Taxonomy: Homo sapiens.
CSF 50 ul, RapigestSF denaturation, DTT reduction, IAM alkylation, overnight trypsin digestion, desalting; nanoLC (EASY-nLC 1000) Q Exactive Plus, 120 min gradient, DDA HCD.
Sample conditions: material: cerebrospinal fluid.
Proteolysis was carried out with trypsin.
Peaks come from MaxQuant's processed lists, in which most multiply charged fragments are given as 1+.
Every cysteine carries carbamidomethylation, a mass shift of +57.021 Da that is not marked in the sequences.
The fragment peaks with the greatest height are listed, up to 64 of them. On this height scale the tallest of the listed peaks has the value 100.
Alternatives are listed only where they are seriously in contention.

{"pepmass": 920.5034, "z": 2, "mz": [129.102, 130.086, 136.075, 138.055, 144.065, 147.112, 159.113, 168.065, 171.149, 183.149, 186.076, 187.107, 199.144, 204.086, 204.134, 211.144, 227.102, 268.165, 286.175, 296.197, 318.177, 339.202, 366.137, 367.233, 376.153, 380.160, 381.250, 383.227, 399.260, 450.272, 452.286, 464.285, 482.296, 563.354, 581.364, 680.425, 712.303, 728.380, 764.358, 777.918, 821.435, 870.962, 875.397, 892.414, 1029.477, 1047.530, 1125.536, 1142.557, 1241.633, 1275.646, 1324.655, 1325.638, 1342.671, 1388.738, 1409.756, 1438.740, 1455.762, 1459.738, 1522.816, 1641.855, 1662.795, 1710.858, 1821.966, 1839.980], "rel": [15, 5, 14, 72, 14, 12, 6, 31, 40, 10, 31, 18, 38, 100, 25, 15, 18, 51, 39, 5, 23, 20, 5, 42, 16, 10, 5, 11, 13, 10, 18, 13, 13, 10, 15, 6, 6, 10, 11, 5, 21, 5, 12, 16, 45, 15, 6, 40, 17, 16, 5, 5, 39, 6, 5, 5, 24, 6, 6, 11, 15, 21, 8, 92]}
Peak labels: y1 = 147.112, y9 = 1047.530, y11 = 1275.646, b2 = 211.144, b4 = 452.286, y1-H2O = 129.102, y1-NH3 = 130.086, a2 = 183.149
Likeliest peptide: LPLQIEVSDTELNQIK
Match confidence: high
Also possible: none close
Calculated monoisotopic mass: 1838.9989 Da
Precursor error: -3.6 ppm
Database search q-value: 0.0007
Taxon: Homo sapiens